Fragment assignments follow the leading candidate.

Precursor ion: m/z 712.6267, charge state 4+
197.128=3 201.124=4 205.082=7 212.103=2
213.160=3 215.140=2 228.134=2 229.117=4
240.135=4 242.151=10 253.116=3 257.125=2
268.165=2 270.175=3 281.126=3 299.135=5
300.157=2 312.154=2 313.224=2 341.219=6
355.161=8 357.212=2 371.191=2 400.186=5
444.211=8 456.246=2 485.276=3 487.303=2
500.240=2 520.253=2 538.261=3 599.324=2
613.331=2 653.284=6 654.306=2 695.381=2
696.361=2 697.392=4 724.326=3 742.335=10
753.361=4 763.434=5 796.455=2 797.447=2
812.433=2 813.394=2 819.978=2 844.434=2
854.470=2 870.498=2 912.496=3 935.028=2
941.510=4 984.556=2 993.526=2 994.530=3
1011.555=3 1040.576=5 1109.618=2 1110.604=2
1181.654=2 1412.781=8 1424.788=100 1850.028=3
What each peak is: 205.082 y(2) +DA, 444.211 y(5) +PAA, 742.335 y(9), 242.151 b(3) +GAL, 341.219 b(4) +V, 697.392 b(7) +QDI, 796.455 b(8) +V, 1011.555 b(10) +NT, 1110.604 b(11) +V, 1181.654 b(12) +A, 724.326 y(9)-H2O, 993.526 b(10)-H2O, 994.530 b(10)-NH3, 313.224 a(4), 212.103 internal-PGG, 240.135 internal-AAP, 257.125 internal-AQG, 299.135 internal-PGGS, 355.161 internal-PAAD, 357.212 internal-AITA, 456.246 internal-LVQD
Proposed sequence: GALVQDIVNTVAITAIQAQGAAPGGSPAADA [90%]
PTMs: none
Formula: C122H203N35O43
Monoisotopic mass: 2846.4774 Da
Error: +0.1 ppm
Bonds covered: 10 of 30
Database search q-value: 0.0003
Taxon: Streptomyces rimosus
Measured neutral mass: 2846.478 Da
Stretches of unproven order: G1-L3, Q5-I7, N9-T10, I13-A22, P23-S26, P27-A29, D30-A31

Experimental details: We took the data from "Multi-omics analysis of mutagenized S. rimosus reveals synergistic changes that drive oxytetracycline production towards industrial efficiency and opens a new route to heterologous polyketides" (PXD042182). The sample originates from Streptomyces rimosus subsp. rimosus. Sample conditions: material: cells. Proteolysis: trypsin. Spectra were acquired on Q Exactive HF. Note that fragments of known charge are reported as if singly charged.